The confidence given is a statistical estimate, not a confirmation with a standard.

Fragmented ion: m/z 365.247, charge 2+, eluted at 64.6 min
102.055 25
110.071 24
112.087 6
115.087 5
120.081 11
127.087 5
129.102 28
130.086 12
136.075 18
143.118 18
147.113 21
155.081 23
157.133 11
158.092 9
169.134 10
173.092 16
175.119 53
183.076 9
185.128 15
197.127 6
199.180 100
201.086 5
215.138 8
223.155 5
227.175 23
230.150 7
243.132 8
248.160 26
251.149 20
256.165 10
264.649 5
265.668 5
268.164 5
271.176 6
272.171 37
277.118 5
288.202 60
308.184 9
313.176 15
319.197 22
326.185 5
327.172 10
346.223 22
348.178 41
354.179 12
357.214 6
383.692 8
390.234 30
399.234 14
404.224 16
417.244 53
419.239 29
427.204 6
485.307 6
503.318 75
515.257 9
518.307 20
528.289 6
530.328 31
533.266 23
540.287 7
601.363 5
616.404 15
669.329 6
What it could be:
1) LIIAATK - almost certain, 99%
Calculated monoisotopic mass: 728.4796 Da | Bonds covered: 6 of 6 | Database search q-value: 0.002 | Protein: Titin (TTN, Q8WZ42) | Position in protein: 2676-2682 | Species: Homo sapiens | Stretches of unproven order: none
Ions assigned: y1 147.113 | y2 248.160 | y3 319.197 | y4 390.234 | y5 503.318 | y6 616.404 | b2 227.175 | y1-H2O 129.102 | y1-NH3 130.086 | y2-H2O 230.150 | y5-H2O 485.307 | a2 199.180 | int(IAA) 256.165 | int(IAAT) 357.214

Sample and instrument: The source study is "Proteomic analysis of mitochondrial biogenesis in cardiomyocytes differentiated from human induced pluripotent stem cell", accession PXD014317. Species listed for the study: Homo sapiens and Mus musculus. Recorded for this sample: material: iPSC-derived cardiomyocytes; time: day 105 of differentiation; extract: mitochondria-enriched protein extract. The peptides result from digestion with trypsin. The instrument was Q Exactive.